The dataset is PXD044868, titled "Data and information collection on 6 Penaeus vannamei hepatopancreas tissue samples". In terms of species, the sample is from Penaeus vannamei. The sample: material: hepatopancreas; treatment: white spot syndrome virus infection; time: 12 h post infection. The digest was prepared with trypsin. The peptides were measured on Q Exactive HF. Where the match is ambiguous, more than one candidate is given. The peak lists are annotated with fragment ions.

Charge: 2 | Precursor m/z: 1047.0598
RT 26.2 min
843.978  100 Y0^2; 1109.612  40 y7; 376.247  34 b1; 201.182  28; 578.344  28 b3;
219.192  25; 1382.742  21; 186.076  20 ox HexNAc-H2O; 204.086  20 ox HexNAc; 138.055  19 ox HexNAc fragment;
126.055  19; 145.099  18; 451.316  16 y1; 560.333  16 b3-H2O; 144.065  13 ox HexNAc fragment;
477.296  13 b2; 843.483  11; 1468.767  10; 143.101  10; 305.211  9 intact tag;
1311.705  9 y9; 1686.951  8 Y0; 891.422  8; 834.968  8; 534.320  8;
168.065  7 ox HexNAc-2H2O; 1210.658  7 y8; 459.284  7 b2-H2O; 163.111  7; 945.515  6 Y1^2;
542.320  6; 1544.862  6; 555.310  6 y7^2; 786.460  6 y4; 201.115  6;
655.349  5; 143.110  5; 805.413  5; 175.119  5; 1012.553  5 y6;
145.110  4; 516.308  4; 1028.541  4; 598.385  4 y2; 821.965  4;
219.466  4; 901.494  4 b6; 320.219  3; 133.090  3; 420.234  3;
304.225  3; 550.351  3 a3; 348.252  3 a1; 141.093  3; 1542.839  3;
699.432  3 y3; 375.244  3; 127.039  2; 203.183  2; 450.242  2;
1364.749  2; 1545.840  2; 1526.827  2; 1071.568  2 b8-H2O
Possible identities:
- (itraq8)-ATTPPESTFK(itraq8) plus O-linked sugar of composition HexNAc2 (+406.159 Da), site not determined (90%)
Observed mass: 2092.105 Da